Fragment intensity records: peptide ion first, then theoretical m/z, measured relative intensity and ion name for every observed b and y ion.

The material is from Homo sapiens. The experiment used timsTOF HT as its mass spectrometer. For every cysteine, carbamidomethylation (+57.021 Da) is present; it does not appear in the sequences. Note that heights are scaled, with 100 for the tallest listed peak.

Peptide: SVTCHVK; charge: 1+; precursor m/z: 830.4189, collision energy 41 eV
448.186; 100% b4
543.271; 35% y4
585.245; 42% b5
644.318; 34% y5
684.313; 35% b6

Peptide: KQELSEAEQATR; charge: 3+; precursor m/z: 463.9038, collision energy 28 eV
257.161; 14% b2
276.167; 21% y2
338.175; 19% y6++
347.204; 64% y3
386.203; 28% b3
458.225; 16% b8++
475.262; 67% y4
499.287; 9% b4
567.275; 25% y10++
586.320; 12% b5
604.305; 100% y5
675.342; 62% y6
715.362; 48% b6
786.399; 30% b7
804.385; 17% y7
891.417; 13% y8
915.442; 13% b8
1004.501; 7% y9
1043.500; 11% b9

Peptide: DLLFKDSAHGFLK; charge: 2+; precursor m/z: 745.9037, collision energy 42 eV
229.118; 24% b2
260.197; 16% y2
342.202; 60% b3
407.265; 22% y3
464.287; 66% y4
489.271; 17% b4
601.346; 17% y5
617.366; 17% b5
672.383; 9% y6
732.393; 35% b6
759.415; 69% y7
819.425; 35% b7
874.442; 100% y8
890.462; 9% b8
1002.537; 13% y9
1027.521; 11% b9
1084.542; 8% b10
1149.605; 29% y10
1231.611; 14% b11
1262.689; 15% y11
1344.695; 15% b12

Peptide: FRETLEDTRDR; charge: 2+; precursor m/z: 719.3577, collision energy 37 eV
304.177; 100% b2
433.219; 73% b3
547.295; 92% y4
662.322; 87% y5
776.394; 83% b6
891.421; 92% b7
1263.596; 55% b10

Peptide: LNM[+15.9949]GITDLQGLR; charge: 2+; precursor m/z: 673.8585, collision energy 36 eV
345.224; 48% y3
375.170; 22% b3
432.191; 33% b4
473.283; 37% y4
545.275; 20% b5
586.367; 39% y5
701.394; 27% y6
761.350; 16% b7
802.442; 100% y7
874.434; 18% b8
915.526; 43% y8
972.547; 90% y9
1119.583; 19% y10

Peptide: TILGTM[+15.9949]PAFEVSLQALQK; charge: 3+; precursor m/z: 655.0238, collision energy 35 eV
275.171; 63% y2
388.255; 68% y3
459.293; 98% y4
486.292; 28% b5
581.827; 98% y10++
587.351; 50% y5
633.328; 33% b6
665.872; 47% y12++
700.435; 73% y6
739.390; 33% y13++
787.467; 100% y7
789.913; 20% y14++
801.417; 35% b8
818.424; 31% y15++
874.966; 51% y16++
886.536; 84% y8
948.486; 33% b9
1015.578; 36% y9
1077.529; 38% b10
1162.647; 41% y10
1233.684; 33% y11
1330.737; 38% y12

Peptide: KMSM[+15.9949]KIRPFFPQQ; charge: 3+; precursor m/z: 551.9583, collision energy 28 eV
260.143; 84% b2
347.175; 50% b3
372.188; 60% y3
568.309; 40% b9++
641.844; 47% b10++
690.370; 100% b11++
754.399; 37% b12++
763.386; 27% y12++

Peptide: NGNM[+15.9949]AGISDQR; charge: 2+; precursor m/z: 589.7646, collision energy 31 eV
303.178; 100% y2
418.204; 46% y3
433.150; 48% b4
505.237; 54% y4
618.321; 41% y5
675.342; 77% y6
746.379; 27% y7
893.415; 48% y8